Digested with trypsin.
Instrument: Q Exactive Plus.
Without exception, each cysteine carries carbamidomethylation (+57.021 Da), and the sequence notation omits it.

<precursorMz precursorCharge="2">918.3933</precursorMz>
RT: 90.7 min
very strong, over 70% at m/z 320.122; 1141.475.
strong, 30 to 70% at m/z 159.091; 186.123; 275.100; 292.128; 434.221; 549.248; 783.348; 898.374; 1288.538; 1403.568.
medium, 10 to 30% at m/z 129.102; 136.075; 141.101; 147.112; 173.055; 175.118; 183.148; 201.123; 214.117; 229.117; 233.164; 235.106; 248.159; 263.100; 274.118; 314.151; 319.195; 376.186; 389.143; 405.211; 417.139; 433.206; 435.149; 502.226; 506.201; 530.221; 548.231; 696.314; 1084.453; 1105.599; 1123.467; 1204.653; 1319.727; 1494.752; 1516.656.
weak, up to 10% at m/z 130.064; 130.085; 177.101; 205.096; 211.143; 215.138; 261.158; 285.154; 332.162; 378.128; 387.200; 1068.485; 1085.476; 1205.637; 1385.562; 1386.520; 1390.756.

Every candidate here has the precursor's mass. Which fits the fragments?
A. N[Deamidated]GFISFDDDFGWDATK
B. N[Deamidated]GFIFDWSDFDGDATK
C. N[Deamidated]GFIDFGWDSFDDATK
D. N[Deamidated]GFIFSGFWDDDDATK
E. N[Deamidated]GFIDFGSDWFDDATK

The answer is C. Matched b and y ions stand at 9 for A, 10 for B, 17 for C, 10 for D and 15 for E.

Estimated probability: 98%
What each peak is: 129.102: y1-H2O, 130.085: y1-NH3, 147.112: y1, 159.091: W immonium, 173.055: b2, 177.101: int(GF-CO), 201.123: int(ID-CO), 205.096: int(GF), 229.117: int(ID), 233.164: int(FI-CO), 235.106: int(SF), 248.159: y2, 261.158: int(FI), 263.100: int(DF), 292.128: a3, 319.195: y3, 320.122: b3, 376.186: int(FID), 378.128: int(FDD), 389.143: int(WDS), 405.211: a4, 433.206: b4, 434.221: y4, 506.201: int(DFGW), 530.221: b5-H2O, 548.231: b5, 549.248: y5, 696.314: y6, 783.348: y7, 898.374: y8, 1084.453: y9, 1123.467: y10-H2O, 1141.475: y10, 1288.538: y11, 1385.562: y12-H2O, 1403.568: y12, 1516.656: y13